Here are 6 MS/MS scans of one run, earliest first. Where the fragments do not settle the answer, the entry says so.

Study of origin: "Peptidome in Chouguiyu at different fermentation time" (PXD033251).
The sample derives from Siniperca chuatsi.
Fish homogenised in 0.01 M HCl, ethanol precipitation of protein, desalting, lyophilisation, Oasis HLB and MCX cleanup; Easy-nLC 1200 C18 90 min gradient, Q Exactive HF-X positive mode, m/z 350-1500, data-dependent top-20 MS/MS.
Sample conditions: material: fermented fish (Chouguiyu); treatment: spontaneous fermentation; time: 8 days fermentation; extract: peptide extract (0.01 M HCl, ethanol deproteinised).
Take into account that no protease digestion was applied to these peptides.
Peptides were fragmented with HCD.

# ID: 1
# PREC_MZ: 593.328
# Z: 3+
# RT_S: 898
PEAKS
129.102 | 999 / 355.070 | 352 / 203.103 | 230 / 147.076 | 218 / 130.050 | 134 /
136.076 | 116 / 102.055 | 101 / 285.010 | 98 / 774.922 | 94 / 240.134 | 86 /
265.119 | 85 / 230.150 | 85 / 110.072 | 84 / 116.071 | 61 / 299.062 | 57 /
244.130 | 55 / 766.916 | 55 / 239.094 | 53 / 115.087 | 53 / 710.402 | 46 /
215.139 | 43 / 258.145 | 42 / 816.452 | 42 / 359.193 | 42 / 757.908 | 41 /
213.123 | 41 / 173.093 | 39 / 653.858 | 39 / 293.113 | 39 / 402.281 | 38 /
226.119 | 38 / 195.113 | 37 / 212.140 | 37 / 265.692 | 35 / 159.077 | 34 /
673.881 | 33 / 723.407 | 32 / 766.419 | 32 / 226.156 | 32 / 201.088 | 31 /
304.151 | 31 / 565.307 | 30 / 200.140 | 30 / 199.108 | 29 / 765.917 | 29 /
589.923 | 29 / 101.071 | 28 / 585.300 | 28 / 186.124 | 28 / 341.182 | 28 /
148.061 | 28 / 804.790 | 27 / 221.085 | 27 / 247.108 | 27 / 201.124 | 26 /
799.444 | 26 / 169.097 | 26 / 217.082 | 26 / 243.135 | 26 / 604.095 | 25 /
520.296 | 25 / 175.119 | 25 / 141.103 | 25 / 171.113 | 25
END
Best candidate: TKEIYAKLRDKQTPS [probable, 90%]
Formula: C78H132N22O25
Calculated mass: 1776.9734 Da
Bonds covered: 5 of 14
Measured neutral mass: 1776.962 Da
Order taken from the database: T1-K2, Y5-Q12, P14-S15
Ion assignments:
101.071 → immonium Q
102.055 → immonium E
136.076 → immonium Y
203.103 → y2
212.140 → b2-H2O
213.123 → b2-NH3
230.150 → b2
304.151 → y3
341.182 → b3-H2O
359.193 → b3
653.858 → y11++
710.402 → y12++
765.917 → y13-H2O++
766.419 → y13-H2O++ isotope
766.916 → y13-H2O++ 2nd isotope
774.922 → y13++

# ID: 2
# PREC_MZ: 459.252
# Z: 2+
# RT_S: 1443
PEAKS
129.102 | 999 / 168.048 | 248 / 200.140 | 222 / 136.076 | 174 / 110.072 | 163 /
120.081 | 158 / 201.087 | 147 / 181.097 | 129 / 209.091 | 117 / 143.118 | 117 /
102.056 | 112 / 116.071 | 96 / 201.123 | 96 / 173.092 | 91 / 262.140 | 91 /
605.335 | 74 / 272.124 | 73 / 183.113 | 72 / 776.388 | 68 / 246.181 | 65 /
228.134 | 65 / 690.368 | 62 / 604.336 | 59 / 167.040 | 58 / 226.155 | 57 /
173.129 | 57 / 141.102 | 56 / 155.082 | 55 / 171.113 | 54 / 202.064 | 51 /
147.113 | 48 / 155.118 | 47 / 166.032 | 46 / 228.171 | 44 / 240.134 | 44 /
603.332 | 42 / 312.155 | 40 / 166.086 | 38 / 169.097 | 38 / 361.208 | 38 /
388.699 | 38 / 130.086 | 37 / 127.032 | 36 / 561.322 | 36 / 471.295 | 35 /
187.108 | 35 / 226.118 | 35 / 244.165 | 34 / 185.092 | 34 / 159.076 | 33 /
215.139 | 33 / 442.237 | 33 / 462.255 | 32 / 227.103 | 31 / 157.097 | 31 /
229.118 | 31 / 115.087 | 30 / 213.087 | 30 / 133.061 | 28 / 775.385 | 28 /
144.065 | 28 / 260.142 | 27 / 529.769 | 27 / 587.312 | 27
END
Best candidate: NLEVTVKD [probable, 90%]
Formula: C39H68N10O15
Calculated mass: 916.4866 Da
Bonds covered: 5 of 7
Measured neutral mass: 916.489 Da
Order taken from the database: N1-L2, K7-D8
Ion assignments:
102.056 → immonium E
200.140 → a2
228.134 → b2
262.140 → y2
361.208 → y3
462.255 → y4
561.322 → y5
690.368 → y6

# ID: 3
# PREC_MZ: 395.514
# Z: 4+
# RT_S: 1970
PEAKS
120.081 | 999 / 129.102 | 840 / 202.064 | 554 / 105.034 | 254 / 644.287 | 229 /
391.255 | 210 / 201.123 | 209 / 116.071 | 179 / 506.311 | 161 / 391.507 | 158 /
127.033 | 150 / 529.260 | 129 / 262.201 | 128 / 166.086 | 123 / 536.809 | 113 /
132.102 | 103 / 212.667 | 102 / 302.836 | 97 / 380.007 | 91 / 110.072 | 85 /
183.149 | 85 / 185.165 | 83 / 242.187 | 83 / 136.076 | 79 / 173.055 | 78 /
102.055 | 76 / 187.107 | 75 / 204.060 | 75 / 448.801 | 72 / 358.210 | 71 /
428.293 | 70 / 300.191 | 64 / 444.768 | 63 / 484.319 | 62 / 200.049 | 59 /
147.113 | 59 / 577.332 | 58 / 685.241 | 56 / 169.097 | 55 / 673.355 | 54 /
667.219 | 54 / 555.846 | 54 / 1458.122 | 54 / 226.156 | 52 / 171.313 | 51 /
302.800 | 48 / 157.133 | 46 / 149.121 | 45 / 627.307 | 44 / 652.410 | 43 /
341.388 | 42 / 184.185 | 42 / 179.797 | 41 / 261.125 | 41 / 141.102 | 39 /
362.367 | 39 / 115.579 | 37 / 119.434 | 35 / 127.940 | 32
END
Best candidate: KIKVVDLAGVKKPAL [probable, 90%]
Formula: C74H135N19O18
Calculated mass: 1578.0232 Da
Bonds covered: 8 of 14
Measured neutral mass: 1578.027 Da
Order taken from the database: K3-V4, L7-K11, P13-A14
Ion assignments:
132.102 → y1
242.187 → b2
300.191 → y3
391.255 → prec-NH3++++
391.507 → prec-NH3++++ isotope
428.293 → y4
448.801 → y9++
484.319 → y14+++
506.311 → y10++
555.846 → y11++

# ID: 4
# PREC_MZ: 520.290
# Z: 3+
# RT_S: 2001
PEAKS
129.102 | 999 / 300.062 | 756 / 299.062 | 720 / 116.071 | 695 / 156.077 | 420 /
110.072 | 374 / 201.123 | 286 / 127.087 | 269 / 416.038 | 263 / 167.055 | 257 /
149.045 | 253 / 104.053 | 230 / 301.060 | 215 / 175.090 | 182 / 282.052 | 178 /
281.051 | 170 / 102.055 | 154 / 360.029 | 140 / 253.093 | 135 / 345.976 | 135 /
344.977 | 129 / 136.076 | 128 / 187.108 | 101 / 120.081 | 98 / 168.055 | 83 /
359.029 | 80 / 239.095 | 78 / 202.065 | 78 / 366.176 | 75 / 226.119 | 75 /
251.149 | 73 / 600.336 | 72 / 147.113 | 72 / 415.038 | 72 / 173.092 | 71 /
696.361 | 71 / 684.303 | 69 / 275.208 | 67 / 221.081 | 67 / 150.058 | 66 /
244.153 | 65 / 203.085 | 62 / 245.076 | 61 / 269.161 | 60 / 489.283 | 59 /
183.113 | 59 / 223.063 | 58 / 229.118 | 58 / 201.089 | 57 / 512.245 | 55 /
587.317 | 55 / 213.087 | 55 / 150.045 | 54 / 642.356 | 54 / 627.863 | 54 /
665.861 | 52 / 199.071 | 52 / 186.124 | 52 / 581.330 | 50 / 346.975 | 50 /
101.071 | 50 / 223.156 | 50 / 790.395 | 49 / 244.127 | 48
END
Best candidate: KKLEKGEAIDSMIP [possible, 60%] or something unlisted [possible, 40%]
Measured neutral mass: 1557.848 Da
Ion assignments:
102.055 → immonium E
104.053 → immonium M
116.071 → y1
129.102 → b2++
600.336 → b11++
665.861 → b12++

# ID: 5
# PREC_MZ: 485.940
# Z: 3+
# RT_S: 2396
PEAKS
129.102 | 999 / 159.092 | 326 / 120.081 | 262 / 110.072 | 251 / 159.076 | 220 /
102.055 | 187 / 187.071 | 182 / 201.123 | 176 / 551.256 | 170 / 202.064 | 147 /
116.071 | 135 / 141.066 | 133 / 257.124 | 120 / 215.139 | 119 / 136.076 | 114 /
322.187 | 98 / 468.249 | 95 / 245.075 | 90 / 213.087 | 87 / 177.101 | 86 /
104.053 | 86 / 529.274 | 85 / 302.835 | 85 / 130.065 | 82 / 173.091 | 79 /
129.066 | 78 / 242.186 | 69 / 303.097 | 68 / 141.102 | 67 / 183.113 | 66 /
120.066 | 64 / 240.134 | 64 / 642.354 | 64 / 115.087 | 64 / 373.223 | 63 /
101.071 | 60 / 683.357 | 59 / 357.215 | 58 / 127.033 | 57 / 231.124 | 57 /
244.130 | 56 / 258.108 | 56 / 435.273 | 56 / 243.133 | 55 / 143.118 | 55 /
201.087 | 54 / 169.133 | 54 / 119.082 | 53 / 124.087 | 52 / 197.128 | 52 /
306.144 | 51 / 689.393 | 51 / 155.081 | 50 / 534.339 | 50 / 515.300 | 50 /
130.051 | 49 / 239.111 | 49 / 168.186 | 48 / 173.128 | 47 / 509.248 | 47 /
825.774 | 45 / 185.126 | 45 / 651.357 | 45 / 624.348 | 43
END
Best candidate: ADAMLKALLGSKHT [probable, 95%]
Formula: C63H110N18O19S
Calculated mass: 1454.7915 Da
Bonds covered: 7 of 13
Measured neutral mass: 1454.798 Da
Order taken from the database: A1-D2, L5-L8, G10-K12
Ion assignments:
102.055 → y1-H2O
104.053 → immonium M
110.072 → immonium H
120.066 → y1
129.066 → y2++
159.076 → a2
187.071 → b2
239.111 → y2-H2O
257.124 → y2
258.108 → b3
529.274 → y5
534.339 → y10++
624.348 → y6-H2O
642.354 → y6
683.357 → b7-H2O

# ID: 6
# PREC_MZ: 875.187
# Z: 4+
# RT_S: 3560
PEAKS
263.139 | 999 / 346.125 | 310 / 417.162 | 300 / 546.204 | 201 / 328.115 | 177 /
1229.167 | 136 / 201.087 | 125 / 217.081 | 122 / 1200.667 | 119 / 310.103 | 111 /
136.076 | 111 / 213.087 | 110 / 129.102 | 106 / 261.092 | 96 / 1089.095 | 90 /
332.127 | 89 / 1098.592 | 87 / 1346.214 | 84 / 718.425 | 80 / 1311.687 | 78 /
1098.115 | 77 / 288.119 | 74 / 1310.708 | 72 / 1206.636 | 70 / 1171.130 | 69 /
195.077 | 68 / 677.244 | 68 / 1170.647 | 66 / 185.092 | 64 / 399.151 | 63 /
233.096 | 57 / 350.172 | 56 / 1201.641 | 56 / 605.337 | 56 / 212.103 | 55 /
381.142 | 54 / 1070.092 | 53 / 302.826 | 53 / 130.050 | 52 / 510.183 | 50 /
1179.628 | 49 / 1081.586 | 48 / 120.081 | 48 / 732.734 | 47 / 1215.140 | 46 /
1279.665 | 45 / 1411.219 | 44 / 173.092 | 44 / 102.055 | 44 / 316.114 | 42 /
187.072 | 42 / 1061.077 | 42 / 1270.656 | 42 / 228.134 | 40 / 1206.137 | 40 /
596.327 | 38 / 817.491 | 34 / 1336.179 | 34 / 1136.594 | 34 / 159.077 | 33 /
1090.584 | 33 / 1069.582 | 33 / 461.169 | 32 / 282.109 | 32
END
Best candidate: not identified
Measured neutral mass: 3496.719 Da